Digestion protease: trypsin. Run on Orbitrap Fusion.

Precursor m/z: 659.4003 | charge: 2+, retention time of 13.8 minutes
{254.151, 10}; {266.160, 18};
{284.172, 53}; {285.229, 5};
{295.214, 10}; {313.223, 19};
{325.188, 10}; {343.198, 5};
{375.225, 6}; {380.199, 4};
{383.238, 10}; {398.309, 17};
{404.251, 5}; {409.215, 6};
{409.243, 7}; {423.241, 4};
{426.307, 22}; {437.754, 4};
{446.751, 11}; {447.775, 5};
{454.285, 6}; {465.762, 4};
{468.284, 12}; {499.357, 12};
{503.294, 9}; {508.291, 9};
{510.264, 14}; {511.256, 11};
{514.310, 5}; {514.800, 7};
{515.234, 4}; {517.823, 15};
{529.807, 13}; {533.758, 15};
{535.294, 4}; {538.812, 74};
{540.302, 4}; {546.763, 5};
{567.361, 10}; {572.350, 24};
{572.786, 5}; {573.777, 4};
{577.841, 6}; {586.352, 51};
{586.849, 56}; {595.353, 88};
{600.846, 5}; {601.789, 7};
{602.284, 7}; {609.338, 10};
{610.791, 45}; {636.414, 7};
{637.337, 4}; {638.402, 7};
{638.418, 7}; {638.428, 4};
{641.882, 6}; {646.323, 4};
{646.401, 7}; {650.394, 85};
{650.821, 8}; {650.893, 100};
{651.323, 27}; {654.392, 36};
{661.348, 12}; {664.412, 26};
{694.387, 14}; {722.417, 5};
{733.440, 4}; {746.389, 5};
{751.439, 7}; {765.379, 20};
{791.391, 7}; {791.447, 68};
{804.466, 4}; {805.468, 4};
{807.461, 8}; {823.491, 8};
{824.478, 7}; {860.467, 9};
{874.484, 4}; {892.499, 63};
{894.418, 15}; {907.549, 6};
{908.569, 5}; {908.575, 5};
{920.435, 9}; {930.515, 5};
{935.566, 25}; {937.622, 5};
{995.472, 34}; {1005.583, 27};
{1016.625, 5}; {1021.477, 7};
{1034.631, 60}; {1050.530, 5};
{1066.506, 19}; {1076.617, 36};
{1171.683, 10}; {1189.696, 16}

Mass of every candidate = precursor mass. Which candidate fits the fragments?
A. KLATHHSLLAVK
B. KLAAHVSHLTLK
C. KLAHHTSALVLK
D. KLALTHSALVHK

D, i.e. KLALTHSALVHK. The counts of b and y ions that match are 9 for A, 10 for B, 10 for C and 23 for D.

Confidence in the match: near certain, 99%
Explained peaks: 650.893 (precursor-NH3++), 595.353 (y11++), 650.394 (precursor-H2O++), 538.812 (y10++), 791.447 (y7), 892.499 (y8), 1034.631 (b10), 586.849 (y11-NH3++), 284.172 (y2), 586.352 (b11++), 1076.617 (y10), 654.392 (y6), 1005.583 (y9), 664.412 (b6), 935.566 (b9), 426.307 (b4), 313.223 (b3), 266.160 (y2-H2O), 398.309 (a4), 1189.696 (y11), 517.823 (b10++), 529.807 (y10-H2O++), 468.284 (b9++), 446.751 (y8++), 295.214 (b3-H2O), 383.238 (y3), 1171.683 (b11), 567.361 (y5), 503.294 (y9++), 646.401 (b6-H2O), 751.439 (b7), 636.414 (a6), 577.841 (b11-NH3++), 409.215 (internal HSAL), 1016.625 (b10-H2O), 285.229 (a3), 805.468 (b8-H2O 13C), 733.440 (b7-H2O), 804.466 (b8-H2O), 874.484 (y8-H2O), 437.754 (y8-H2O++)